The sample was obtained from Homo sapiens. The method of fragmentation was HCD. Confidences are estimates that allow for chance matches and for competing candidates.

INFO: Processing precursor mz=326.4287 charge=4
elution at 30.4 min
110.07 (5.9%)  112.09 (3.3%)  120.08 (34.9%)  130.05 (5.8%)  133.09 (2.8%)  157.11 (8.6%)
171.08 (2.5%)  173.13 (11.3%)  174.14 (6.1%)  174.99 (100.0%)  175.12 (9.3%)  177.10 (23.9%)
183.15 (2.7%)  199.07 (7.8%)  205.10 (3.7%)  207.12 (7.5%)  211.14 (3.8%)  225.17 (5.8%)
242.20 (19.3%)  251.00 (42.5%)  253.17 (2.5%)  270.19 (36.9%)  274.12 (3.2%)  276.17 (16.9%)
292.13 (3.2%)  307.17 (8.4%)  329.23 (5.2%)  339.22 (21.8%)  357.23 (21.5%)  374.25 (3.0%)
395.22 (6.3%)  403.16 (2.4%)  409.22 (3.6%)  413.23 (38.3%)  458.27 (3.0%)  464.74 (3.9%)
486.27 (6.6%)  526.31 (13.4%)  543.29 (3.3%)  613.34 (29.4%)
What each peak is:
y1 175.12
y2 276.17
y3 413.23
y3^2 207.12
y4 526.31
y5 613.34
y5^2 307.17
y7^2 409.22
b2 270.19
b3 357.23
b4 486.27
b5 543.29
y1-H2O 157.11
y3-H2O 395.22
y8-H2O^2 464.74
b2-NH3 253.17
b3-H2O 339.22
a2 242.20
a3 329.23
a4 458.27
int GF-CO 177.10
int GF 205.10
int GFS-H2O 274.12
int GFS 292.13
Imm-H 110.07
Imm-R-NH3 112.09
Imm-F 120.08
Candidate sequences:
1. RLSEGFSIHTR, near certain
Calculated monoisotopic mass: 1301.6840 Da
Backbone bonds with an ion: 9 of 10
Source protein: Proteasome subunit beta type-1 (PSMB1, P20618)
Protein positions: 56-66
Protein's organism: Homo sapiens
Precursor neutral mass: 1301.686 Da
Order taken from the database: R1-L2